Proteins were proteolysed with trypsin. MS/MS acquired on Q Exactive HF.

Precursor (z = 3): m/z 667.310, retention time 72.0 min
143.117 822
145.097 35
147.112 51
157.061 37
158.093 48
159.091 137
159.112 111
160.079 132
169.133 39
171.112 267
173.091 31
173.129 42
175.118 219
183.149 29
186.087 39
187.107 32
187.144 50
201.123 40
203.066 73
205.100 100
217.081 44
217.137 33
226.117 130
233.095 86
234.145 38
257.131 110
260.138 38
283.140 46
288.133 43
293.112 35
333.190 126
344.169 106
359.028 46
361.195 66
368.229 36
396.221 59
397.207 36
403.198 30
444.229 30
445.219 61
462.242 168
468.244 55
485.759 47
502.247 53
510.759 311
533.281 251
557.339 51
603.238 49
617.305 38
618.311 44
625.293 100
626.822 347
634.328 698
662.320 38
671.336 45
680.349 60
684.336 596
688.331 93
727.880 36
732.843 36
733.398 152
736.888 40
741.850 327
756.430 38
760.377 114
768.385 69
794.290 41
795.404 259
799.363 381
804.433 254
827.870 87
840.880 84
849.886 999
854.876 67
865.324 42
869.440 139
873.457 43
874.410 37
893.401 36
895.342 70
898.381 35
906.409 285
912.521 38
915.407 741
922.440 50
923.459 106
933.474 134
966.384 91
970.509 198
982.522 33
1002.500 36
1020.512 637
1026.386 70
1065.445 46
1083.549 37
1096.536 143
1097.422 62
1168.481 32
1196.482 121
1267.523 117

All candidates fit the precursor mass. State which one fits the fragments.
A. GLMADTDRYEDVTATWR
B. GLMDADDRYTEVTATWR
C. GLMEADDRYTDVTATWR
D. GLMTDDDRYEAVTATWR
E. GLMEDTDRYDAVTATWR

Which one? D, GLMTDDDRYEAVTATWR. Matched fragment ions of the b and y series: 10 for A, 11 for B, 10 for C, 19 for D and 12 for E.

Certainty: 99%
Peaks accounted for: 849.886 -> y(14)++, 143.117 -> a(2), 915.407 -> y(15)++, 634.328 -> y(5), 684.336 -> y(11)++, 799.363 -> y(13)++, 626.822 -> y(10)++, 741.850 -> y(12)++, 906.409 -> y(15)-H2O++, 171.112 -> b(2), 804.433 -> y(7), 533.281 -> y(4), 175.118 -> y(1), 462.242 -> y(3), 733.398 -> y(6), 1096.536 -> y(9), 159.091 -> immonium W, 933.474 -> y(8), 1196.482 -> b(10), 1267.523 -> b(11), 344.169 -> y(2)-NH3, 205.100 -> int(MT-CO), 233.095 -> int(MT), 840.880 -> y(14)-H2O++, 361.195 -> y(2), 445.219 -> y(3)-NH3, 158.093 -> y(1)-NH3, 217.081 -> int(TD), 618.311 -> y(10)-NH3++, 288.133 -> int(TW), 173.129 -> int(VT-CO), 201.123 -> int(VT), 617.305 -> y(5)-NH3, 260.138 -> int(TW-CO), 732.843 -> y(12)-H2O++, 293.112 -> int(YE), 145.097 -> int(TA-CO), 173.091 -> int(TA), 444.229 -> y(3)-H2O, 403.198 -> b(4)